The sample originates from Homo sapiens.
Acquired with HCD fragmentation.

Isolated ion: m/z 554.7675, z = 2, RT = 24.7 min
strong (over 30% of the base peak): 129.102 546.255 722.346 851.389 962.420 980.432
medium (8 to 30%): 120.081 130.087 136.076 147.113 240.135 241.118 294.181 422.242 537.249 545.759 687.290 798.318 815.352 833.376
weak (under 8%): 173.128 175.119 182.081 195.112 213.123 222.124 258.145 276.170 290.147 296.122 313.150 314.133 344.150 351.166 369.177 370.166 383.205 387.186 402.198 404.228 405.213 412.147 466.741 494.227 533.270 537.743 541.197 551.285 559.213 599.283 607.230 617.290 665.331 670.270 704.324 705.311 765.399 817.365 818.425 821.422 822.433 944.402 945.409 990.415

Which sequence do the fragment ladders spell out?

Precursor m/z = 554.7675, charge = 2+, neutral mass = 1107.520 Da.

y ions: C-terminus first, starting mass water plus a proton (19.018):
y1 147.113: +128.095 = K
y2 294.181: +147.068 = F
y3 422.242: +128.061 = Q
y4 551.285: +129.043 = E
y5 665.331: +114.046 = N
y6 722.346: +57.015 = G
y7 851.389: +129.043 = E
y8 980.432: +129.043 = E
From the last y ion to the intact peptide (MH+): 128.10 = K

The b ions, taken from the N-terminus, build up from a proton (1.007):
b2 258.145: +257.138 = tentatively E + K, or R + T, order unknown
b3 387.186: +129.041 = E
b(n) 687.290: +300.104 = tentatively H + Y, or N + W, order unknown
b(n) 815.352: +128.062 = Q
b(n) 962.420: +147.068 = F
From: last b ion; to: whole peptide (MH+ - H2O); difference: 128.10 = K

The peptide in the match is KEEGNEQFK, at 1107.520 Da by calculation.

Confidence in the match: confident, 99%
Peaks accounted for:
980.432 y8
546.255 p-NH3++
129.102 y1-H2O
851.389 y7
962.420 b8
722.346 y6
294.181 y2
147.113 y1
240.135 b2-H2O
815.352 b7
120.081 immonium F
130.087 y1-NH3
833.376 y7-H2O
687.290 b6
545.759 p-H2O++
422.242 y3
241.118 b2-NH3
258.145 b2
405.213 y3-NH3
670.270 b6-NH3
387.186 b3
404.228 y3-H2O
533.270 y4-H2O
369.177 b3-H2O
551.285 y4
276.170 y2-H2O
344.150 b6++
944.402 b8-H2O
665.331 y5